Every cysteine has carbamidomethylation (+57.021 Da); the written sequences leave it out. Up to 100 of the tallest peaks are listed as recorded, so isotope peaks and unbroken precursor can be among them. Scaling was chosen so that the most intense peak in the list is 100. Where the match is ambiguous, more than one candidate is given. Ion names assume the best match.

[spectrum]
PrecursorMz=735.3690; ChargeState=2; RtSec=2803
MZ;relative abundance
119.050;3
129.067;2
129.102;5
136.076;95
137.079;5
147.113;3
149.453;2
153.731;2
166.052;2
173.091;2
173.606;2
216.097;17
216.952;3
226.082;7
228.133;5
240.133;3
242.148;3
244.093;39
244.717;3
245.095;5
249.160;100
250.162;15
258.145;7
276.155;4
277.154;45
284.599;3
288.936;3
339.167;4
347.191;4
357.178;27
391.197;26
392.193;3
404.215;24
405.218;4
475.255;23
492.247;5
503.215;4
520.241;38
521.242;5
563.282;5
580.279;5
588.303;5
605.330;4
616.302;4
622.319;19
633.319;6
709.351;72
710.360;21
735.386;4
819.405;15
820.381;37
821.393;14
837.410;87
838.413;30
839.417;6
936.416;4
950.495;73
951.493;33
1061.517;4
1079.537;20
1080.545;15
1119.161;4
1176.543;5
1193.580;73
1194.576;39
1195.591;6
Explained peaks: 147.113 [y1 +K] | 276.155 [y2 +E] | 347.191 [y3 +A] | 404.215 [y4 +G] | 475.255 [y5 +A] | 622.319 [y6 +F] | 709.351 [y7 +S] | 837.410 [y8 +Q] | 950.495 [y9 +I] | 1079.537 [y10 +E] | 1193.580 [y11 +N] | 277.154 [b2 +YL] | 391.197 [b3 +N] | 520.241 [b4 +E] | 633.319 [b5 +I] | 129.102 [y1-H2O] | 258.145 [y2-H2O] | 819.405 [y8-H2O] | 820.381 [y8-NH3] | 1061.517 [y10-H2O] | 1176.543 [y11-NH3] | 503.215 [b4-NH3] | 616.302 [b5-NH3] | 249.160 [a2] | 492.247 [a4] | 605.330 [a5] | 129.067 [internal AG] | 216.097 [internal QS] | 226.082 [internal NE-H2O] | 228.133 [internal LN] | 242.148 [internal IQ] | 244.093 [internal NE] | 339.167 [internal LNE-H2O] | 357.178 [internal LNE] | 136.076 [imm. Y] | 137.079 [imm. Y isotope] | 245.095 [internal NE isotope] | 250.162 [a2 isotope] | 405.218 [y4 isotope] | 521.242 [b4 isotope] | 710.360 [y7 isotope] | 838.413 [y8 isotope] | 839.417 [y8 2nd isotope] | 951.493 [y9 isotope] | 1080.545 [y10 isotope] | 1194.576 [y11 isotope]
Shortlist:
- YLNEIQSFAGAEK [secure]
Mods: none
Formula: C66H100N16O22
Backbone bonds with an ion: 11 of 12
From protein: Speriolin-like protein (SPATC1L, Q9H0A9)
Location: 179-191
Protein's organism: Homo sapiens
Stretches of unproven order: Y1-L2

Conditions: The sample was taken from Homo sapiens. Fragmentation | HCD.